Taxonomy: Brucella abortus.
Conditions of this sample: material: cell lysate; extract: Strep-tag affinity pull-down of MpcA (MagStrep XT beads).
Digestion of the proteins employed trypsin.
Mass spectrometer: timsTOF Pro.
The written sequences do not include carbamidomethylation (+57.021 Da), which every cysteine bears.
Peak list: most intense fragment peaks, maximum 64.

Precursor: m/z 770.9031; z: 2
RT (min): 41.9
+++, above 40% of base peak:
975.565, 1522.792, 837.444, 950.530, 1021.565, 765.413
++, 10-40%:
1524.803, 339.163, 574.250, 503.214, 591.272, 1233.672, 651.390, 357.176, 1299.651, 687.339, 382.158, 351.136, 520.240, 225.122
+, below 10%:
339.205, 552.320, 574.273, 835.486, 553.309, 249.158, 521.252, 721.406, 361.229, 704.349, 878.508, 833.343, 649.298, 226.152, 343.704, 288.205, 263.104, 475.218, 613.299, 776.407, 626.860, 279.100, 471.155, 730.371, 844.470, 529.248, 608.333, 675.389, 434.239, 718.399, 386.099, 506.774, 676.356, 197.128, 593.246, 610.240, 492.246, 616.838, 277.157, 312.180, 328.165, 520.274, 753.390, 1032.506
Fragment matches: 837.444 y7; 950.530 y8; 1021.565 y9; 339.163 b3-H2O; 574.250 b5-NH3; 503.214 b4-NH3; 591.272 b5; 651.390 y5; 357.176 b3; 1299.651 y11; 687.339 b6-NH3; 520.240 b4; 225.122 b2-NH3; 552.320 y4; 704.349 b6; 288.205 y2; 434.239 y3-NH3; 492.246 a4
Candidates, best first: {"QLDYALADVTYLR": "99%"}
Calculated monoisotopic mass: 1539.7933 Da
Precursor error: -1.1 ppm
Backbone bonds with an ion: 8 of 12
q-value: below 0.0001
Protein: Ribonuclease D (rnd, Q57DZ9)
Residues: 147-159
Taxon: Brucella abortus
Measured neutral mass: 1539.792 Da